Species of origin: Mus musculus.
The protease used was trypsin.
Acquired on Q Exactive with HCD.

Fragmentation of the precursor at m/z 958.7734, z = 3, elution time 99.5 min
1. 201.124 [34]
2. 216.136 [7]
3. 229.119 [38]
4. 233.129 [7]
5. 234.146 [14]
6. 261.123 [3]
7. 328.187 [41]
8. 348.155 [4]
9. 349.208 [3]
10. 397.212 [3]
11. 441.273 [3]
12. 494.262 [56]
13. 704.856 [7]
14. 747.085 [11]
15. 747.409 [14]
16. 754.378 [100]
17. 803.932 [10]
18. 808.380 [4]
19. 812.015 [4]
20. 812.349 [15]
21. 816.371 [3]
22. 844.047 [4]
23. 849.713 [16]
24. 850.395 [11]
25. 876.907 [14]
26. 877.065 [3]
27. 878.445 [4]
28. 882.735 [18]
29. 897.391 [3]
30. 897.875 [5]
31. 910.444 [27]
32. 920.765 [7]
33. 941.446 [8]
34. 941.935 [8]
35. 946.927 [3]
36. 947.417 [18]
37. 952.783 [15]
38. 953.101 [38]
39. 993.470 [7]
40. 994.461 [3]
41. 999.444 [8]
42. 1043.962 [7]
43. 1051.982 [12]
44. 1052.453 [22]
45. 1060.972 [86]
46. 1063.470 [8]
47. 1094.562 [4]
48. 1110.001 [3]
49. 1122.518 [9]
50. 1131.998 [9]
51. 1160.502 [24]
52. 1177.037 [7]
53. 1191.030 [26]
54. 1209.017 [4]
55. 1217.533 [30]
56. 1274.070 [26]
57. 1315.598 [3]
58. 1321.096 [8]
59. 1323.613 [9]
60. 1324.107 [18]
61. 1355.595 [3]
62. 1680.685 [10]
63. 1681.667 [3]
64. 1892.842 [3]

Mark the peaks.
y2 +SK at 234.146, y3 +Y at 397.212, y4 +P at 494.262, y6 +PY at 754.378, y13++ at 808.380, y14++ +H at 876.907, y15++ +E at 941.446, y17++ +ED at 1063.470, y18++ +H at 1131.998, y19++ +G at 1160.502, y20++ +N at 1217.533, y21++ +L at 1274.070, y21+++ at 849.713, y22++ +V at 1323.613, y22+++ at 882.735, b2 +DI at 229.119, b3 +V at 328.187, b4 +L at 441.273, b8 at 878.445, b9 +D at 993.470, b10 +E at 1122.518, b14++ at 816.371, b18++ at 1060.972, b20++ +PY at 1191.030, b22++ +PY at 1321.096, y2-H2O at 216.136, y20-NH3++ at 1209.017, b17-H2O++ at 994.461, b18-H2O++ at 1051.982, b18-NH3++ at 1052.453, b23-H2O++ at 1355.595, a2 at 201.124, p-H2O+++ at 952.783, p-NH3+++ at 953.101, internal PY-CO at 233.129, internal PY at 261.123, internal PYS at 348.155, y22++ iso1 at 1324.107

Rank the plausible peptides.
1) DIVLNGHEDEHRESTWSDPYPYSK (confidence 0.99)